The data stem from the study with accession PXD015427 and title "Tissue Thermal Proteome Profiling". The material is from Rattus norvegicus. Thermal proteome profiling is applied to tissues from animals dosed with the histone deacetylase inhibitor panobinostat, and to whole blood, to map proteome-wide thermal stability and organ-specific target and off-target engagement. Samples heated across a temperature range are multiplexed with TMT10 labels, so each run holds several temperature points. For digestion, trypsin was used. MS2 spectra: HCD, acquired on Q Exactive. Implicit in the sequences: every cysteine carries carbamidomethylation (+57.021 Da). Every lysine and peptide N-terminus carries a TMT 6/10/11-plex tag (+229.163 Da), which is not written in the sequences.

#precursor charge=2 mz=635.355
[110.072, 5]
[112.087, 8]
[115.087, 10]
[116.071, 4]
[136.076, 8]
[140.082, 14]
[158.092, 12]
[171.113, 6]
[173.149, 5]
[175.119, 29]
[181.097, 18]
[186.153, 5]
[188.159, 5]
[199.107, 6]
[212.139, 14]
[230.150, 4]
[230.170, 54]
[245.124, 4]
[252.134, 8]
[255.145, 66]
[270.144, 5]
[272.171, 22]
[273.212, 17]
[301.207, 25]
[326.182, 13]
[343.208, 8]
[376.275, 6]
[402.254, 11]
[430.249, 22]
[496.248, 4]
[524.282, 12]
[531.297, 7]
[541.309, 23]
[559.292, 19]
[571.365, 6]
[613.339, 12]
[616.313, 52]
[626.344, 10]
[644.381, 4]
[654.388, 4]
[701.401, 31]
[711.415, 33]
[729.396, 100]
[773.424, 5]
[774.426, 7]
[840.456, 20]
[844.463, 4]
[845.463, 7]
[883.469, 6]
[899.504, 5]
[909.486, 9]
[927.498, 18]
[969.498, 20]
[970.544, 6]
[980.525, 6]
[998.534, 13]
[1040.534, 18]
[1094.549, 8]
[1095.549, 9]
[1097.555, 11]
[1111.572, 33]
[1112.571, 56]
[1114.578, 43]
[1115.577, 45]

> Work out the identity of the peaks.
Imm-R-NH3 (112.087) | y1-NH3+ (158.092) | int. GL (171.113) | y1+ (175.119) | int. PT-H2O (181.097) | int. PT (199.107) | tag ion (230.170) | int. PTA-H2O (252.134) | y2-NH3+ (255.145) | int. PTA (270.144) | y2+ (272.171) | a1+ (273.212) | b1+ (301.207) | y3-NH3+ (326.182) | y3+ (343.208) | a2+ (402.254) | b2+ (430.249) | y5-NH3+ (524.282) | a3+ (531.297) | y5+ (541.309) | b3+ (559.292) | b4+ (616.313) | precursor-H2O++ (626.344) | y6+ (654.388) | a5+ (701.401) | y7+ (711.415) | b5+ (729.396) | y8+ (840.456) | a7+ (899.504) | b7-H2O+ (909.486) | b7+ (927.498) | y9+ (969.498) | a8+ (970.544) | b8-H2O+ (980.525) | b8+ (998.534)

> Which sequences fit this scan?
AEEGLPTAPR
Chance of being right: 0.99
Also possible: none in contention
Probably co-isolated: ATIEEAYSR [z=2] - y4+ (496.248) | b4+ (644.381) | b5+ (773.424) | b6+ (844.463) | b8+ (1094.549)